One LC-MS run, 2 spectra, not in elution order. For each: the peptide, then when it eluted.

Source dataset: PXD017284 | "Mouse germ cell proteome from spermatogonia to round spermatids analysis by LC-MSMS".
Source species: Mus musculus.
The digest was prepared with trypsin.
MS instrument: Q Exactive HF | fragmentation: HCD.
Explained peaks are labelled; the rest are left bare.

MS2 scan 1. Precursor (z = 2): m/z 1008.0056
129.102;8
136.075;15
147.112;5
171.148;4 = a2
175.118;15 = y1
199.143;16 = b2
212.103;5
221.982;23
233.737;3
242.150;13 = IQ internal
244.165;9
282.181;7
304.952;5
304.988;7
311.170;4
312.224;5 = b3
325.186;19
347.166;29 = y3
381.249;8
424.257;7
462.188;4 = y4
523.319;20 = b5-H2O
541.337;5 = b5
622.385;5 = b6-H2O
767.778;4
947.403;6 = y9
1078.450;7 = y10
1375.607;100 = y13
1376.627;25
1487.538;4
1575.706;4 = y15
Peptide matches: {"VVIQTVPTVMPASTEN[+0.9840]GDR": "confident"}
Retention time: 57.9 min

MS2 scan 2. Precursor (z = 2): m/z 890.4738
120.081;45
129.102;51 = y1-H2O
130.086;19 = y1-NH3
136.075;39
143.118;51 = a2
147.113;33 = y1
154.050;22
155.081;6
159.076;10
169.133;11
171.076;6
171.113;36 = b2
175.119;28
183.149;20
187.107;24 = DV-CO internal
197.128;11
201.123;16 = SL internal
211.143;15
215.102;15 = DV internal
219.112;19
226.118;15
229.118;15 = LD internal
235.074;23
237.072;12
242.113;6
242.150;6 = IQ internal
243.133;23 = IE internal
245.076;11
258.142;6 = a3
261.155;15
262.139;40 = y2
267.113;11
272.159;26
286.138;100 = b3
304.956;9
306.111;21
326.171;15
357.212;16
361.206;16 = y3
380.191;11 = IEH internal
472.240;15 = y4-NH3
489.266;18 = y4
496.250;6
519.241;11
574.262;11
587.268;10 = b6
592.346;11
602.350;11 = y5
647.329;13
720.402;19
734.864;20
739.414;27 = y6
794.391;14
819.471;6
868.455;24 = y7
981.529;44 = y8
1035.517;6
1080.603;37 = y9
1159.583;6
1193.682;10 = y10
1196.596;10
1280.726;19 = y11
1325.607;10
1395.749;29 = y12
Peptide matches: {"GLDVDSLVIEHIQVN[+0.9840]K": "confident"}
Retention time: 75.4 min